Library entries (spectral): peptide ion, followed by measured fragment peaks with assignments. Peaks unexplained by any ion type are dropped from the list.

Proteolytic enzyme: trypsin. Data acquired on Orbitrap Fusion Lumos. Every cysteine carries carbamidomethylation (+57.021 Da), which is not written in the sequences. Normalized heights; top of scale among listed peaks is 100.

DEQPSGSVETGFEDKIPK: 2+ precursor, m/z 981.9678
101.071,39 [immonium Q]|129.102,27 [y1-H2O]|130.085,6 [y1-NH3]|147.112,11 [y1]|157.096,4 [internal PS-CO]|185.092,8 [internal PS]|217.081,35 [a2]|226.119,6 [internal QP]|226.155,13 [y2-H2O]|242.114,7 [internal PSG]|
244.131,7 [internal DK]|244.165,100 [y2]|245.076,55 [b2]|258.107,6 [internal EQ]|329.145,15 [internal PSGS]|355.122,6 [b3-H2O]|357.250,7 [y3]|373.134,17 [b3]|485.344,7 [y4]|557.260,12 [internal PSGSVE]|
933.505,10 [y8]|1034.550,11 [y9]|1163.583,36 [y10]|1493.749,6 [y14]|1590.800,74 [y15]
Certainty: very strong